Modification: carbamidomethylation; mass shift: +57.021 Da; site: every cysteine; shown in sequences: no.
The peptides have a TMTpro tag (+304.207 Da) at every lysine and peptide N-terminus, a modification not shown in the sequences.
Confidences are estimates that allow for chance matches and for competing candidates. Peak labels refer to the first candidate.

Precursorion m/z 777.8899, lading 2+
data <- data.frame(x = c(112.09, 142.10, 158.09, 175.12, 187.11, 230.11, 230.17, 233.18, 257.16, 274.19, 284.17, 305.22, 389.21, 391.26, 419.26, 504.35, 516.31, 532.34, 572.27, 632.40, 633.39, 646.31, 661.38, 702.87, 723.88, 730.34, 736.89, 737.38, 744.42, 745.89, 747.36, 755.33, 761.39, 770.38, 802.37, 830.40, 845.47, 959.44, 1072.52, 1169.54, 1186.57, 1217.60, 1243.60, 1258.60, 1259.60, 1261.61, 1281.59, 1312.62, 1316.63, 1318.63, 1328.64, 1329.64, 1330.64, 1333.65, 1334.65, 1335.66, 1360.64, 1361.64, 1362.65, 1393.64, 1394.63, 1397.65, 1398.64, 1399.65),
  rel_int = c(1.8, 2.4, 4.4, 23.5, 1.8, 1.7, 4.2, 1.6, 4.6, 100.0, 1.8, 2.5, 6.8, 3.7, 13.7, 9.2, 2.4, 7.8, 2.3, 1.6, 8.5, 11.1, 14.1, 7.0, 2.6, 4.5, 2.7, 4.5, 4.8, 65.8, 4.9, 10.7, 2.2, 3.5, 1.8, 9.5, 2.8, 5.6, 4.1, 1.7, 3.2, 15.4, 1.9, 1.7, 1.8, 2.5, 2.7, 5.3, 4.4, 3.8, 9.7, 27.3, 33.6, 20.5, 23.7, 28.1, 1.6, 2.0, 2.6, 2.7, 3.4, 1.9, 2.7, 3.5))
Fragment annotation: 175.12 -> y1 +R, 274.19 -> y2 +V, 389.21 -> y3 +D, 646.31 -> y5 +QE, 747.36 -> y6 +T, 419.26 -> b1 +N, 532.34 -> b2 +I, 661.38 -> b3 +E, 1281.59 -> b8, 158.09 -> y1-NH3, 257.16 -> y2-NH3, 730.34 -> y6-NH3, 830.40 -> y7-CH4SO, 959.44 -> y8-CH4SO, 1072.52 -> y9-CH4SO, 744.42 -> b4-CH4SO, 845.47 -> b5-CH4SO, 1217.60 -> b8-CH4SO, 1362.65 -> b9-H2O, 391.26 -> a1, 504.35 -> a2, 633.39 -> a3, 745.89 -> p-CH4SO 2+, 112.09 -> immonium R-NH3, 305.22 -> intact tag
Peptide call: NIEM(+15.99)TQEDVR
Chance of being right: 99%
Molecular formula: C57[13C]7H108N16[15N]2O24S
Mass error: -1.8 ppm
Share of listed intensity explained: 58%
Precursor neutral mass: 1553.765 Da
Residues whose order the peaks leave open: Q6-E7

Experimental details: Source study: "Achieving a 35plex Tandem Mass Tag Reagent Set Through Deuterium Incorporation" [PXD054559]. The sample was obtained from Homo sapiens. Sample conditions: material: cells. Digestion enzyme: trypsin. Frag. method: HCD.